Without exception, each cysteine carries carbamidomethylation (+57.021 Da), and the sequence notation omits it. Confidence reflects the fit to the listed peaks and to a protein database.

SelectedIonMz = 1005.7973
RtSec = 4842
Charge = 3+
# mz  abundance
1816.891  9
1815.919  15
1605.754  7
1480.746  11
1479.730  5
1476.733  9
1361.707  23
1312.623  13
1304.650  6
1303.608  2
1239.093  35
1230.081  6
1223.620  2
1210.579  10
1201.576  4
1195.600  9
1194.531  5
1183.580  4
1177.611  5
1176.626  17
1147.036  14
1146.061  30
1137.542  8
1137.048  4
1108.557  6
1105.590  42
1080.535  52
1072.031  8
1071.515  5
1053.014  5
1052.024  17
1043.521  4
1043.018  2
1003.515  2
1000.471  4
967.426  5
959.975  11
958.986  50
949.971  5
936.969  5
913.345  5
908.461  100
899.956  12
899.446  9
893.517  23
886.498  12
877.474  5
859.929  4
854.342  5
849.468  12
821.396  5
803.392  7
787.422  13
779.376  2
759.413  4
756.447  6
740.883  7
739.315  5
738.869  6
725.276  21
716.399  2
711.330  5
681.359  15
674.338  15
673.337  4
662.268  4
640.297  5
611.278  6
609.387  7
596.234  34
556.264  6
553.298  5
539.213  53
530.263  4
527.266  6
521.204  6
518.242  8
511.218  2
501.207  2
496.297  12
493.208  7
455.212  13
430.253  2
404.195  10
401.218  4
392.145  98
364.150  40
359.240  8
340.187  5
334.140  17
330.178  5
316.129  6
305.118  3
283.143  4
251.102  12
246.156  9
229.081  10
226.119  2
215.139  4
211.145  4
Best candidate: [Acetyl]-ADYFGEMGWTPLEDGQAPDHFLHLAR
Chance of being right: 99%
Not ruled out: none
Modified residues: acetylation on the N-terminus | Molecular formula: C137H191N35O41S | Theoretical neutral mass: 3014.3657 Da | Precursor mass error: +1.4 ppm | Taxon: Psylliodes chrysocephalus | Precursor neutral mass: 3014.370 Da | Residues whose order the peaks leave open: A1-D2, G15-Q16, P18-D19, A25-R26
Peaks accounted for:
ion	m/z
int(PL)	211.15
b2	229.08
y2	246.16
int(FGE-18)	316.13
int(FGE)	334.14
int(PLE)	340.19
y3	359.24
a3	364.15
b3	392.15
int(PLED)	455.21
y4	496.30
a4	511.22
b4-18	521.20
b4	539.21
y9(2+)	553.30
b5	596.23
y5	609.39
int(PLEDGQ)	640.30
y12(2+)	681.36
b6	725.28
y13(2+)	738.87
y6	756.45
y14(2+)	803.39
y15(2+)	859.93
y7	893.52
y16-18(2+)	899.45
y16-17(2+)	899.96
y16(2+)	908.46
b8	913.35
y17-18(2+)	949.97
y17(2+)	958.99
y18-18(2+)	1043.02
y18-17(2+)	1043.52
y18(2+)	1052.02
y19-17(2+)	1072.03
y19(2+)	1080.54
y9	1105.59
y20-18(2+)	1137.05
y20-17(2+)	1137.54
y20(2+)	1146.06
y10	1176.63
y21-18(2+)	1201.58
y21(2+)	1210.58
y22-18(2+)	1230.08
y22(2+)	1239.09
y23-18(2+)	1303.61
y23(2+)	1312.62
y12	1361.71
y13	1476.73
y16	1815.92

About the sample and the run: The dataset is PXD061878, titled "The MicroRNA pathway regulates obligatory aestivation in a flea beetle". Sample: Psylliodes chrysocephalus. Sample details: material: whole body, adult females (pool of 4). The sample was digested using trypsin. Fragmentation by HCD; spectra measured on Q Exactive.